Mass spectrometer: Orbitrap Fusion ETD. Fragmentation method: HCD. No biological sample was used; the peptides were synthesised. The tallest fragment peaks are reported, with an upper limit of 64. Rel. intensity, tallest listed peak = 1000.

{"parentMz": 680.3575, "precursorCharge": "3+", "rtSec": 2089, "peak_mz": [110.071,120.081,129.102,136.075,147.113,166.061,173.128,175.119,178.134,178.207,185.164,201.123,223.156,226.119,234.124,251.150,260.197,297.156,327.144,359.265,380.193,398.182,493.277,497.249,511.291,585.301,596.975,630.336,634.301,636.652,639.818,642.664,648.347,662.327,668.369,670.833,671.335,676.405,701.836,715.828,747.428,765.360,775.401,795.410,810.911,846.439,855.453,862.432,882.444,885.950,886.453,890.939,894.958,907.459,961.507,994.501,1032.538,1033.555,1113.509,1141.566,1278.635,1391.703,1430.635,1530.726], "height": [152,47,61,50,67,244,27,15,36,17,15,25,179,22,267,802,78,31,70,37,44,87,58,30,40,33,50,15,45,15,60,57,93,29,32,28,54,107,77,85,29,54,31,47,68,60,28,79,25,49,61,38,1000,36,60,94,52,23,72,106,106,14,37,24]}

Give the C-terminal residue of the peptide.
Lysine, i.e. K.

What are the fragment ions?
imm H	110.07
imm F	120.08
y1-H2O	129.10
imm Y	136.08
y1	147.11
b4-H2O²⁺	201.12
a2	223.16
internal PAG	226.12
b2	251.15
y2	260.20
internal PAGA	297.16
y3	359.27
internal PAGATI	511.29
y17³⁺	596.98
b7-H2O	630.34
y11²⁺	639.82
y18³⁺	642.66
b7	648.35
y6	676.41
y7	747.43
y15²⁺	810.91
y16²⁺	846.44
y17-H2O²⁺	885.95
y17-NH3²⁺	886.45
y17²⁺	894.96
y8	907.46
y9	994.50
y10	1141.57
y11	1278.64
y12	1391.70

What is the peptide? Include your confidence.
LHPAGATIHFSC(cam)APGYVLK
Probability correct: 0.99
Other contenders: -